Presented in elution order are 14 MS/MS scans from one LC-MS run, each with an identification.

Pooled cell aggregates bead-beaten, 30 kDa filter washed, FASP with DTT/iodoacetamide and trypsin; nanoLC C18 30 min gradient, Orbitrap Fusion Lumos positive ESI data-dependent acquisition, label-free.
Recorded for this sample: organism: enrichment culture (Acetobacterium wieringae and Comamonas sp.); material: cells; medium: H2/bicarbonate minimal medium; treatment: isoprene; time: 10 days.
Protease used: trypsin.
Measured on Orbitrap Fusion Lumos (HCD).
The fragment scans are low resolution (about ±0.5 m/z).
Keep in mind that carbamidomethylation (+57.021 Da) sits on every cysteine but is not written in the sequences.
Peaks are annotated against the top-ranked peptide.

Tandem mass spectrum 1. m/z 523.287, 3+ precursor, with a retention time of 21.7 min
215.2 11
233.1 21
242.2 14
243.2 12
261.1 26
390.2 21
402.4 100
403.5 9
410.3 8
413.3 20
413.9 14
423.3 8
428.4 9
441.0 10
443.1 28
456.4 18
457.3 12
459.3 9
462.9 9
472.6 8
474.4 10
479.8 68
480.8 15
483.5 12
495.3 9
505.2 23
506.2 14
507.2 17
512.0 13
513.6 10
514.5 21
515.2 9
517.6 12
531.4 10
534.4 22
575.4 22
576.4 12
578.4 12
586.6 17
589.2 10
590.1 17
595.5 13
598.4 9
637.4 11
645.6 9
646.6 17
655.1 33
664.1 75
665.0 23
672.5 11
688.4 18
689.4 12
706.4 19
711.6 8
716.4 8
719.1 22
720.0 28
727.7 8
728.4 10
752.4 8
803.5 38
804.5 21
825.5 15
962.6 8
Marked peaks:
575.4,y5
688.4,y6 +I
825.5,y7 +H
413.3,y7++
962.6,y8 +H
531.4,y9++ +V
595.5,y10++ +Q
664.1,y11++ +H
242.2,b2 +IQ
507.2,b4 +HQ
441.0,b7++ +VHH
655.1,b11++
711.6,b12++ +L
479.8,y12-H2O+++
517.6,precursor-H2O+++
Candidate: IQHQVHHISNNLK, 99%

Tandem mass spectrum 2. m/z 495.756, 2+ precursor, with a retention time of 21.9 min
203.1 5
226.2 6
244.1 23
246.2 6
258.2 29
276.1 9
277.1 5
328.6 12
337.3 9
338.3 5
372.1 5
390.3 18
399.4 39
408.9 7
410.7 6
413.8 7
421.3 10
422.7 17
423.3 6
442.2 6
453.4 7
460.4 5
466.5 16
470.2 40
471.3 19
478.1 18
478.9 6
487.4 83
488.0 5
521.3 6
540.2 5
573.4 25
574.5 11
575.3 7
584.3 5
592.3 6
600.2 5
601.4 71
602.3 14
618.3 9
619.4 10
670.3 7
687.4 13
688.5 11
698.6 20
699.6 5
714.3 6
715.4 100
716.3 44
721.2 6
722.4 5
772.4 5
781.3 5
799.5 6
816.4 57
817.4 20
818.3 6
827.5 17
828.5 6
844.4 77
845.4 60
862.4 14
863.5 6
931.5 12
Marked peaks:
276.1,y2 +EK
390.3,y3 +N
521.3,y4 +M
592.3,y5 +A
399.4,b3 +RIE
601.4,b5 +AM
715.4,b6 +N
844.4,b7 +E
422.7,b7++
258.2,y2-H2O
453.4,b4-NH3
584.3,b5-NH3
573.4,a5
687.4,a6
602.3,b5 isotope
716.3,b6 isotope
Candidate: RIEAMNEK, 99%

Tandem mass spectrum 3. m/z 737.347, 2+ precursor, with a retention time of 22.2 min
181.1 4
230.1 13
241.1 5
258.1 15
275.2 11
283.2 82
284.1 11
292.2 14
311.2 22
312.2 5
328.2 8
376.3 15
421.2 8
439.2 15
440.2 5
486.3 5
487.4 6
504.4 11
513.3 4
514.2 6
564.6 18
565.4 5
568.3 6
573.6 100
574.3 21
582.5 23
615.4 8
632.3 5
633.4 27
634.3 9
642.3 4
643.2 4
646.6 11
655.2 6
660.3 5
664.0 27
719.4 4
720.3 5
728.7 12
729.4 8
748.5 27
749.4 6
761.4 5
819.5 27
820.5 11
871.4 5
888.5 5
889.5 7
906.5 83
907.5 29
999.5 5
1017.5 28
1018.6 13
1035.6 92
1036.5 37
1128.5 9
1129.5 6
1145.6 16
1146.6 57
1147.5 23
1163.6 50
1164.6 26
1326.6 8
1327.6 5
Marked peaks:
275.2,y2 +KK
376.3,y3 +T
504.4,y4 +Q
633.4,y5 +E
748.5,y6 +D
819.5,y7 +A
906.5,y8 +S
1035.6,y9 +E
1163.6,y10 +Q
582.5,y10++
1326.6,y11 +Y
664.0,y11++
311.2,b2 +FY
439.2,b3 +Q
568.3,b4 +E
1327.6,b11
486.3,y4-H2O
487.4,y4-NH3
615.4,y5-H2O
888.5,y8-H2O
889.5,y8-NH3
1017.5,y9-H2O
1145.6,y10-H2O
1146.6,y10-NH3
573.6,y10-H2O++
421.2,b3-H2O
283.2,a2
728.7,precursor-H2O++
440.2,b3 isotope
634.3,y5 isotope
749.4,y6 isotope
820.5,y7 isotope
907.5,y8 isotope
1036.5,y9 isotope
1147.5,y10-NH3 isotope
1164.6,y10 isotope
Candidate: FYQESADEQTKK, 99%

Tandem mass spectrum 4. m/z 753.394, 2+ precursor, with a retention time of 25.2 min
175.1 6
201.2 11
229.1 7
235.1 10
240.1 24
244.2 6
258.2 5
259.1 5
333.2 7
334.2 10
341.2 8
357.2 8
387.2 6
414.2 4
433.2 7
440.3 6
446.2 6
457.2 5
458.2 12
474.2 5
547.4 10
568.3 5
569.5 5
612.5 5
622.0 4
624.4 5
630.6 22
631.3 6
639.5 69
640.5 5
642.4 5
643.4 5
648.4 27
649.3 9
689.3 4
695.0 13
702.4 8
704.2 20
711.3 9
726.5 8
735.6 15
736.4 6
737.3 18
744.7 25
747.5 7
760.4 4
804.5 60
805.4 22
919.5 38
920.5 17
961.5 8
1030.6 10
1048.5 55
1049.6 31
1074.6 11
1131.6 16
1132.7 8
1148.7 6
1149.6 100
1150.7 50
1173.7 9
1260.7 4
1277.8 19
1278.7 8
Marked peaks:
175.1,y1 +R
333.2,y3 +SA
446.2,y4 +L
547.4,y5 +T
648.4,y6 +T
747.5,y7 +V
804.5,y8 +G
919.5,y9 +D
1048.5,y10 +E
1149.6,y11 +T
1277.8,y12 +K
639.5,y12++
704.2,y13++ +E
357.2,b3 +VEK
458.2,b4 +T
702.4,b6 +ED
1173.7,b11
1030.6,y10-H2O
1131.6,y11-H2O
695.0,y13-H2O++
440.3,b4-H2O
201.2,a2
744.7,precursor-H2O++
649.3,y6 isotope
805.4,y8 isotope
920.5,y9 isotope
1049.6,y10 isotope
1132.7,y11-H2O isotope
1150.7,y11 isotope
1278.7,y12 isotope
Candidate: VEKTEDGVTTLSAR, 99%

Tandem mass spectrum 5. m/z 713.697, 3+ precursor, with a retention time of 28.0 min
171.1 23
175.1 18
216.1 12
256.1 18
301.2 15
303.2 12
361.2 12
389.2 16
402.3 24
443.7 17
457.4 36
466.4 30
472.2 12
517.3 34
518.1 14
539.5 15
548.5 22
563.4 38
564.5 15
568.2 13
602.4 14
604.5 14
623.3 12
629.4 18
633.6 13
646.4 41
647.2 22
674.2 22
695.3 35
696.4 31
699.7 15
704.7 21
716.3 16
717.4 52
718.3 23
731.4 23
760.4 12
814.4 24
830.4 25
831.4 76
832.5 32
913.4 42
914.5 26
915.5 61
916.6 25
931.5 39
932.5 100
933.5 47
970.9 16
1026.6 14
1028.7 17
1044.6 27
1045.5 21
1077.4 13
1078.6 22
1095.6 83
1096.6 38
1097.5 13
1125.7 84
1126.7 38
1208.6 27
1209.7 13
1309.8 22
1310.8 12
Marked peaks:
175.1,y1 +R
303.2,y2 +K
402.3,y3 +V
517.3,y4 +D
646.4,y5 +E
717.4,y6 +A
831.4,y7 +N
932.5,y8 +T
1095.6,y9 +Y
548.5,y9++
1208.6,y10 +I
1309.8,y11 +T
913.4,y15++
970.9,y16++ +D
602.4,b5
731.4,b6 +E
830.4,b7 +V
931.5,b8 +T
466.4,b8++
1044.6,b9 +I
604.5,b10++ +Y
629.4,y5-NH3
814.4,y7-NH3
915.5,y8-NH3
539.5,y9-H2O++
760.4,y13-H2O++
171.1,a2
518.1,y4 isotope
647.2,y5 isotope
718.3,y6 isotope
832.5,y7 isotope
916.6,y8-NH3 isotope
933.5,y8 isotope
1045.5,b9 isotope
1096.6,y9 isotope
1209.7,y10 isotope
1310.8,y11 isotope
Candidate: VVDKCEVTIYTNAEDVKR, 99%

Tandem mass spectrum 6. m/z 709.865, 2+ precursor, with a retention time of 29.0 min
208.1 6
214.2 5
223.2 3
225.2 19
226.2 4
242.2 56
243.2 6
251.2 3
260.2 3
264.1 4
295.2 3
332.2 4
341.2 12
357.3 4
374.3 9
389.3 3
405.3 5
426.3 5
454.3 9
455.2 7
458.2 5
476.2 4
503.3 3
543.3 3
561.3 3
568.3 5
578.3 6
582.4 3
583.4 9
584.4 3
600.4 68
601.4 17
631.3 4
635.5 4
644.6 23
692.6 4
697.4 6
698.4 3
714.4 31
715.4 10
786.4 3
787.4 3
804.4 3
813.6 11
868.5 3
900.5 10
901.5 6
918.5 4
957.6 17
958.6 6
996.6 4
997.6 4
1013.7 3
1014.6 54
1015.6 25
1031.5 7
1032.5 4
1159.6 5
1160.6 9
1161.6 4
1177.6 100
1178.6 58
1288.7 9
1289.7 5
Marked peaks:
260.2,y2 +IK
374.3,y3 +N
503.3,y4 +E
600.4,y5 +P
714.4,y6 +N
813.6,y7 +V
900.5,y8 +S
957.6,y9 +G
1014.6,y10 +G
1177.6,y11 +Y
242.2,b2 +IQ
405.3,b3 +Y
357.3,y3-NH3
582.4,y5-H2O
583.4,y5-NH3
697.4,y6-NH3
996.6,y10-H2O
997.6,y10-NH3
1160.6,y11-NH3
1288.7,y12-NH3
644.6,y12-H2O++
225.2,b2-NH3
214.2,a2
578.3,a6
584.4,y5-NH3 isotope
601.4,y5 isotope
698.4,y6-NH3 isotope
715.4,y6 isotope
901.5,y8 isotope
958.6,y9 isotope
1015.6,y10 isotope
1161.6,y11-NH3 isotope
1178.6,y11 isotope
1289.7,y12-NH3 isotope
Candidate: IQYGGSVNPENIK, 99%

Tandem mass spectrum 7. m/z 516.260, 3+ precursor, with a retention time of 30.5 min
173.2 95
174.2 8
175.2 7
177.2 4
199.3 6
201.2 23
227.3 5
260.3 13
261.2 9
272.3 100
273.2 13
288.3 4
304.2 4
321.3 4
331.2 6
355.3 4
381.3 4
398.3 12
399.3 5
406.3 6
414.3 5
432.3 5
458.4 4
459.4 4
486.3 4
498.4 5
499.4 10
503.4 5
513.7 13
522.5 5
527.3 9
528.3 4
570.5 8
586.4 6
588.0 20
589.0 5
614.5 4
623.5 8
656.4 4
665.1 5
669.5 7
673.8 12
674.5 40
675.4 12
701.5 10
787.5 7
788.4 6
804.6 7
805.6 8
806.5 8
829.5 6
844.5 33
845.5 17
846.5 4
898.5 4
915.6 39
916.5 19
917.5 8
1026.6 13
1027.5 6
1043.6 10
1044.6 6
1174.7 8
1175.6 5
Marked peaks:
261.2,y2 +NK
398.3,y3 +H
527.3,y4 +E
674.5,y5 +F
787.5,y6 +I
844.5,y7 +G
915.6,y8 +A
458.4,y8++
1043.6,y9 +Q
522.5,y9++
1174.7,y10 +M
588.0,y10++
623.5,y11++ +A
673.8,y12++ +T
201.2,b2 +TV
656.4,y5-H2O
1026.6,y9-NH3
355.3,b4-H2O
486.3,b5-H2O
173.2,a2
528.3,y4 isotope
675.4,y5 isotope
845.5,y7 isotope
916.5,y8 isotope
1027.5,y9-NH3 isotope
1044.6,y9 isotope
1175.6,y10 isotope
Candidate: TVTAMQAGIFEHNK, 99%

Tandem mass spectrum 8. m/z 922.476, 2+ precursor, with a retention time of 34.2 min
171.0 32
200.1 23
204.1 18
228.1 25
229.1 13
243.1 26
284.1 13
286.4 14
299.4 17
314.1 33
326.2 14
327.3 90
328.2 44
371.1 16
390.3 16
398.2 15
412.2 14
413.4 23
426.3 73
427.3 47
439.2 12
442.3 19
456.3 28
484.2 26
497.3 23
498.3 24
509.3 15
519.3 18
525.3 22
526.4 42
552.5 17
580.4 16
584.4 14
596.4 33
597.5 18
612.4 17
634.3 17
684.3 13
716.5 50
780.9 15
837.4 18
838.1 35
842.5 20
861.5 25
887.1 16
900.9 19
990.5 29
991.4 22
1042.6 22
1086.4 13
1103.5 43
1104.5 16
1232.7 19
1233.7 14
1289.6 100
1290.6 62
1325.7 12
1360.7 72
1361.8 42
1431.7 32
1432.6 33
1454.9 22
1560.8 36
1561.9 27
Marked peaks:
204.1,y2 +GK
519.3,y4 +EW
634.3,y5 +D
861.5,y7 +KV
990.5,y8 +E
1103.5,y9 +I
552.5,y9++
1232.7,y10 +E
1289.6,y11 +G
1360.7,y12 +A
1431.7,y13 +A
716.5,y13++
1560.8,y14 +E
780.9,y14++
887.1,y16++ +VI
171.0,b2 +AV
284.1,b3 +I
484.2,b5 +EA
612.4,b7 +AG
1325.7,b13
1454.9,b14 +E
456.3,a5
584.4,a7
837.4,y15++ or b9-NH3
991.4,y8 isotope
1104.5,y9 isotope
1233.7,y10 isotope
1290.6,y11 isotope
1361.8,y12 isotope
1432.6,y13 isotope
1561.9,y14 isotope
Candidate: AVIEAAGEIEKVDEWGK, 99%

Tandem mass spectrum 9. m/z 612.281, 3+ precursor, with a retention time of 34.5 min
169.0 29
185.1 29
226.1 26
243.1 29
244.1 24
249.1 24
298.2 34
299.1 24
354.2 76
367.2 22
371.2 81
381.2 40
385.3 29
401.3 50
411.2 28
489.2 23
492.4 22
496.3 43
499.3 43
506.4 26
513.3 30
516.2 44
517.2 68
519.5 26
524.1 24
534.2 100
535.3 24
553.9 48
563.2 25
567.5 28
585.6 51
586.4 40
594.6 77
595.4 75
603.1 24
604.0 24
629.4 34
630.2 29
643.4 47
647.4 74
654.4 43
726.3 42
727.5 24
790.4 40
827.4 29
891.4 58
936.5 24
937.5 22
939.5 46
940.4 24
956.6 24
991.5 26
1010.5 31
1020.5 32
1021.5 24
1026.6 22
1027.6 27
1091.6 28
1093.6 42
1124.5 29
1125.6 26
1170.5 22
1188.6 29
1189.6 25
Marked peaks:
381.2,y3 +SFK
496.3,y4 +D
643.4,y5 +F
790.4,y6 +M(+15.99)
891.4,y7 +T
1020.5,y8 +E
1091.6,y9 +A
1188.6,y10 +P
594.6,y10++
243.1,b2 +QN
371.2,b3 +Q
534.2,b4 +Y
647.4,b5 +I
1170.5,y10-H2O
226.1,b2-NH3
354.2,b3-NH3
516.2,b4-H2O
535.3,b4 isotope
1021.5,y8 isotope
1189.6,y10 isotope
Candidate: QNQYIPAETM(+15.99)FDSFK, 99%

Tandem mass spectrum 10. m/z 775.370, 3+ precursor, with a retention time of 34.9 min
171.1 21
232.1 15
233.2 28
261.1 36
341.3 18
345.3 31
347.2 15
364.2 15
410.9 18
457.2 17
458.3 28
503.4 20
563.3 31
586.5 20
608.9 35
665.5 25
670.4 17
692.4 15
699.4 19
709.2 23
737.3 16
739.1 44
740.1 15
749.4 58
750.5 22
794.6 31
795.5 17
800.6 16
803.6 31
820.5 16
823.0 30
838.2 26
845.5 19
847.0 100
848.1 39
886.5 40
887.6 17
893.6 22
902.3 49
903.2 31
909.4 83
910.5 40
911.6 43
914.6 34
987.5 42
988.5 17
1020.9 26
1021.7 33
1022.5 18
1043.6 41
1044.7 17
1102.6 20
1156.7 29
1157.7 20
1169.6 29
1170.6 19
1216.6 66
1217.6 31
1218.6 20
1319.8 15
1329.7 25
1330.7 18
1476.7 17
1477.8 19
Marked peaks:
563.3,y5
692.4,y6 +E
749.4,y7 +G
886.5,y8 +H
987.5,y9 +T
1102.6,y10 +D
1216.6,y11 +N
608.9,y11++
1329.7,y12 +I
665.5,y12++
1476.7,y13 +F
739.1,y13++
803.6,y14++ +E
847.0,y15++ +S
1020.9,y18++ +GYQ
171.1,b2 +GL
341.3,b4 +LG
820.5,a8
750.5,y7 isotope
887.6,y8 isotope
988.5,y9 isotope
1217.6,y11 isotope
1330.7,y12 isotope
1477.8,y13 isotope
Candidate: GLLGYQSEFINDTHGEGTMVR, 99%

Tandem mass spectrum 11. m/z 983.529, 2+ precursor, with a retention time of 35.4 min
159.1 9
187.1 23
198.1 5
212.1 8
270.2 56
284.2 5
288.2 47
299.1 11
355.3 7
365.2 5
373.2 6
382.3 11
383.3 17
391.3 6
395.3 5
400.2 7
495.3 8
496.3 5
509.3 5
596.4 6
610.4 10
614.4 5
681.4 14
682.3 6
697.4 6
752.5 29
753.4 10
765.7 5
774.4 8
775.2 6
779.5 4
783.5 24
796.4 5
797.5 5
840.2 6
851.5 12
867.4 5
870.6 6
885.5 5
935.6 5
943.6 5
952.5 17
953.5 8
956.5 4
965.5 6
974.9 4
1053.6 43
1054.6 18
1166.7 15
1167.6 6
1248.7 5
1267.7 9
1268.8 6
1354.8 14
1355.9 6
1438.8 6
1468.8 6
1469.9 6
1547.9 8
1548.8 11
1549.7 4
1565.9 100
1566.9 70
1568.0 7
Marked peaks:
395.3,y3 +TFK
509.3,y4 +N
610.4,y5 +T
752.5,y7 +AA
851.5,y8 +V
952.5,y9 +T
1053.6,y10 +T
1166.7,y11 +I
1267.7,y12 +T
1354.8,y13 +S
1468.8,y14 +N
1565.9,y15 +P
840.2,y16++ +I
187.1,b2 +SV
288.2,b3 +T
935.6,y9-NH3
1547.9,y15-H2O
1548.8,y15-NH3
270.2,b3-H2O
383.3,b4-H2O
159.1,a2
373.2,a4
885.5,a9
681.4,y6 or b7-H2O
783.5,y15++ or b8-NH3
753.4,y7 isotope
953.5,y9 isotope
1054.6,y10 isotope
1167.6,y11 isotope
1355.9,y13 isotope
1469.9,y14 isotope
1549.7,y15-NH3 isotope
1566.9,y15 isotope
Candidate: SVTIPNSTITTVAATNTFK, 99%

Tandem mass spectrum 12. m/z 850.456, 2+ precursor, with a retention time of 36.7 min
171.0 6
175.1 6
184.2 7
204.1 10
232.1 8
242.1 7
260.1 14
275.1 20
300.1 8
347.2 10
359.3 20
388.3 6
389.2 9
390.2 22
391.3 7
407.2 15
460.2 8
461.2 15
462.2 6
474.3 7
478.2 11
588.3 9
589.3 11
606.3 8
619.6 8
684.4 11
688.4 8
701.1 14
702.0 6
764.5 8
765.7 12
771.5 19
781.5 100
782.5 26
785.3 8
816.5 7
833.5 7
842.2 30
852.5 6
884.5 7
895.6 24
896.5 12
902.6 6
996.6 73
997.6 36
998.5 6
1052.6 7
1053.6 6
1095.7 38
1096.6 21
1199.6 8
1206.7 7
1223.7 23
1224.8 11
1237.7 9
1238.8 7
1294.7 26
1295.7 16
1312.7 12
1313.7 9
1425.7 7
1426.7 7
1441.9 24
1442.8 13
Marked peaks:
204.1,y2 +GK
275.1,y3 +A
388.3,y4 +I
816.5,y8
1052.6,y10 +HV
1237.7,y13 +GGA
619.6,y13++
701.1,y14++ +Y
765.7,y15++ +E
171.0,b2 +GI
300.1,b3 +E
785.3,b8
884.5,b9 +V
1199.6,b12 +ISD
1312.7,b13 +L
1425.7,b14 +I
1294.7,b13-H2O
1053.6,y10 isotope
1238.8,y13 isotope
1295.7,b13-H2O isotope
1313.7,b13 isotope
1426.7,b14 isotope
Candidate: GIEYGGAHVISDLIAGK, 99%

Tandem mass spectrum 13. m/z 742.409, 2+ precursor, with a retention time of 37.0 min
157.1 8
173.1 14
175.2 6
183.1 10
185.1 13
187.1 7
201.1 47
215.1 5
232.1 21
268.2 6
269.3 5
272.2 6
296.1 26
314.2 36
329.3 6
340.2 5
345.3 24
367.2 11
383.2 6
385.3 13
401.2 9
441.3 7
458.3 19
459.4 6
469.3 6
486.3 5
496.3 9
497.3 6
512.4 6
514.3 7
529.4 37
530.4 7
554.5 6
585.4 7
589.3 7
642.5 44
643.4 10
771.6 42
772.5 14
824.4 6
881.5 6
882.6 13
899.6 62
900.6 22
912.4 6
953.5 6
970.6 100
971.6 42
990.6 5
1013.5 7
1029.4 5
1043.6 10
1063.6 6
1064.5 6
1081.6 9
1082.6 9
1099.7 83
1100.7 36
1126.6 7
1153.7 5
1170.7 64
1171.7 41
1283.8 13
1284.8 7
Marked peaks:
175.2,y1 +R
232.1,y2 +G
345.3,y3 +L
458.3,y4 +L
529.4,y5 +A
642.5,y6 +I
771.6,y7 +E
899.6,y8 +Q
970.6,y9 +A
1099.7,y10 +E
1170.7,y11 +A
1283.8,y12 +L
201.1,b2 +EA
314.2,b3 +L
385.3,b4 +A
514.3,b5 +E
585.4,b6 +A
157.1,y1-H2O
215.1,y2-NH3
512.4,y5-NH3
881.5,y8-H2O
882.6,y8-NH3
953.5,y9-NH3
1081.6,y10-H2O
1153.7,y11-NH3
183.1,b2-H2O
296.1,b3-H2O
367.2,b4-H2O
496.3,b5-H2O
824.4,b8-H2O
173.1,a2
486.3,a5
459.4,y4 isotope
530.4,y5 isotope
643.4,y6 isotope
772.5,y7 isotope
900.6,y8 isotope
971.6,y9 isotope
1100.7,y10 isotope
1171.7,y11 isotope
1284.8,y12 isotope
Candidate: EALAEAQEIALLGR, 99%

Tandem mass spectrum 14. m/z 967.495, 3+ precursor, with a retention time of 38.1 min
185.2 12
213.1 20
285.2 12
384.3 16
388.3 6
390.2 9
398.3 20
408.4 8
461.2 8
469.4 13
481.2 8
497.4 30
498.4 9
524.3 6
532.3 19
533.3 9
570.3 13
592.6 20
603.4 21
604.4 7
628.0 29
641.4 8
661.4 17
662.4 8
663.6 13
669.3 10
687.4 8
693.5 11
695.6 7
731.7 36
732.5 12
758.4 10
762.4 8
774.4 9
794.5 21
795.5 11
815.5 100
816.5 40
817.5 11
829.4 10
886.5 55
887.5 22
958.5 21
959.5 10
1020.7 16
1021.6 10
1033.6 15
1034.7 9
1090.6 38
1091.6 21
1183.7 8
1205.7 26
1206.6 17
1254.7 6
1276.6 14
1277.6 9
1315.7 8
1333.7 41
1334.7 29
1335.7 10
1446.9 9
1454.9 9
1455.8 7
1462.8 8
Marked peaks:
388.3,y4
532.3,y6 +GS
603.4,y7 +A
815.5,y9 +PD
886.5,y10 +A
1033.6,y11 +F
1090.6,y12 +G
1205.7,y13 +D
1276.6,y14 +A
1333.7,y15 +G
1446.9,y16 +I
213.1,b2 +VI
497.4,b6
693.5,b8 +PV
794.5,b9 +T
1020.7,b11 +PE
1183.7,b12 +Y
1254.7,b13 +A
663.6,b14++ +A
1454.9,b15 +E
1315.7,y15-H2O
185.2,a2
469.4,a6
408.4,y9++ or b5-H2O
498.4,b6 isotope
533.3,y6 isotope
604.4,y7 isotope
795.5,b9 isotope
816.5,y9 isotope
887.5,y10 isotope
1021.6,b11 isotope
1034.7,y11 isotope
1091.6,y12 isotope
1206.6,y13 isotope
1277.6,y14 isotope
1334.7,y15 isotope
1455.8,b15 isotope
Candidate: VIVGGAPVTPEYAAEIGADGFAPDAGSAAVK, 99%